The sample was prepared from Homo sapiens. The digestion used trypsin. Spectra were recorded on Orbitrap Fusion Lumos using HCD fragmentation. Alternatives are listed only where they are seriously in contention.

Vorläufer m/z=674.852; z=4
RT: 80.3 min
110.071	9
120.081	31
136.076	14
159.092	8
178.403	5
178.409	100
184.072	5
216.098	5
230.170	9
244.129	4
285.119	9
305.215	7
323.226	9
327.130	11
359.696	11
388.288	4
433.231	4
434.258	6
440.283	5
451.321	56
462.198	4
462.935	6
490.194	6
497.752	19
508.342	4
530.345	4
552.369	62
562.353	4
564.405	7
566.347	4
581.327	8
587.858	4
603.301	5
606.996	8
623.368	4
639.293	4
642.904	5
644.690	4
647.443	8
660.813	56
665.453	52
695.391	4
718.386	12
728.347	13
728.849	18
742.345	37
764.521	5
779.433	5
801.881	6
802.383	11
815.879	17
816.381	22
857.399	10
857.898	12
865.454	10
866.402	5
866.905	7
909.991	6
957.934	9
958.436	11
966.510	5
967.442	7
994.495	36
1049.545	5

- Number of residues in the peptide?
  Length: 17 residues.

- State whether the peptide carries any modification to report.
  Yes: a TMTpro tag on the N-terminus and a TMTpro tag on K17.

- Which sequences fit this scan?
  (+304.21)-EFHFEPNDYFTNSVLTK(+304.21) (0.99)

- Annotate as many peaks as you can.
  110.071	imm H
120.081	imm F
136.076	imm Y
216.098	int. TN
305.215	tag ion
327.130	int. PND
359.696	b(3)++
433.231	b(4)++
434.258	b(1)
451.321	y(1)
490.194	int. PNDY
497.752	b(5)++
552.369	y(2)
581.327	b(2)
603.301	b(7)++
647.443	y(3)-H2O
660.813	b(8)++
665.453	y(3)
718.386	b(3)
742.345	b(9)++
764.521	y(4)
815.879	b(10)++
816.381	b(10)++ iso1
857.399	b(11)-H2O++
857.898	b(11)-NH3++
865.454	b(4)
866.402	b(11)++
866.905	b(11)++ iso1
957.934	b(13)-H2O++
958.436	b(13)-NH3++
994.495	b(5)

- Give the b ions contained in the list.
  b1, b2, b3, b4, b5, b7, b8, b9, b10 and b11.

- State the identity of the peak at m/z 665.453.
  m/z 665.453 is y(3): the last 3 residues (LTK), charge 1+.